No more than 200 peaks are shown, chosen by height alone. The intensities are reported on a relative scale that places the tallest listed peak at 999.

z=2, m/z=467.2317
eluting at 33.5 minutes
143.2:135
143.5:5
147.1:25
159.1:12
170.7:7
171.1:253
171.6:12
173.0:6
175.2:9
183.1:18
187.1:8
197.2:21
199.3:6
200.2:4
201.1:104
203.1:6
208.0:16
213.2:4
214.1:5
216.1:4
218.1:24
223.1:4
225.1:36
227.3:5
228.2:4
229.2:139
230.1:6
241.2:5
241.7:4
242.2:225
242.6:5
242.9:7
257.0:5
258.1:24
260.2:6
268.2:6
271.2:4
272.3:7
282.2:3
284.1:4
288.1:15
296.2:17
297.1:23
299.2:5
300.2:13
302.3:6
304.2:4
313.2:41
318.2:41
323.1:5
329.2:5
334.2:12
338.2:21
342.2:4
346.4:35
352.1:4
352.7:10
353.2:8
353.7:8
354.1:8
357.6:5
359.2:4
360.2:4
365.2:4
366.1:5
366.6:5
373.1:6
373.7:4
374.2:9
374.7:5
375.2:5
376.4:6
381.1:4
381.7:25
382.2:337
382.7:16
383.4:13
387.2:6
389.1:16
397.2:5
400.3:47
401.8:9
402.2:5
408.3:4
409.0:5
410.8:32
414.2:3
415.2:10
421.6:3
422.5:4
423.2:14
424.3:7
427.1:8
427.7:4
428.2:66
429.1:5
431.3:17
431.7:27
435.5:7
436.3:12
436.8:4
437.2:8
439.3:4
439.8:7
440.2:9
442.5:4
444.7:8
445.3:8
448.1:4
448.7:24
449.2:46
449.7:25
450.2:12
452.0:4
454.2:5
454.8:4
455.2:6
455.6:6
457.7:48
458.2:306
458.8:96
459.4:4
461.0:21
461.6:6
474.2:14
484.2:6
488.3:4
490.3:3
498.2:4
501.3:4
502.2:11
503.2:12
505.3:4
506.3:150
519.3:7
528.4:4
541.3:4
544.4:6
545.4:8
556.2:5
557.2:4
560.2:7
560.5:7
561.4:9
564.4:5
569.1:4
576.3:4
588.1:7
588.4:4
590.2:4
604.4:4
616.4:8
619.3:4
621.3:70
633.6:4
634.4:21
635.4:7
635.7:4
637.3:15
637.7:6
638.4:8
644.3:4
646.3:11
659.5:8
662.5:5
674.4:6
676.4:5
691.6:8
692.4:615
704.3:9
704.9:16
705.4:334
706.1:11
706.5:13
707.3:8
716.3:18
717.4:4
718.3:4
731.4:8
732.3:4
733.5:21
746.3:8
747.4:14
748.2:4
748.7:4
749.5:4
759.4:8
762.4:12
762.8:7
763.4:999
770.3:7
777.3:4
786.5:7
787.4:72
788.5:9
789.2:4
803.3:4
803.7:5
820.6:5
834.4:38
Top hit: AVAWC[Carbamidomethyl]QAK
P(correct): 0.99
Competing matches: n/a
PTMs: carbamidomethylation on C5
Formula: C41H64N12O11S
Intensity explained: 60%
Backbone bonds with an ion: 6 of 7
Organism: Prymnesium parvum
Fragment ions: 143.2 a(2) | 147.1 y(1) | 171.1 b(2) | 201.1 y(2)-NH3 | 218.1 y(2) | 225.1 b(3)-NH3 | 242.2 b(3) | 382.2 y(6) 2+ | 400.3 a(4) | 428.2 b(4) | 429.1 b(4) 13C | 431.7 y(7) 2+ | 458.2 p-H2O 2+ | 506.3 y(4) | 692.4 y(5) | 763.4 y(6) | 787.4 b(7) | 788.5 b(7) 13C

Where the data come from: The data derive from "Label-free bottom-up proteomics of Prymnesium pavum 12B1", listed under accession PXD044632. Origin (species): Prymnesium parvum. The sample: strain: 12B1; material: lyophilized cell pellet; extract: tryptic peptides (urea/SDS lysate). The protein sample was treated with trypsin for digestion. Acquired on Orbitrap Fusion with CID. Expect fragment mass errors of up to 0.5 m/z.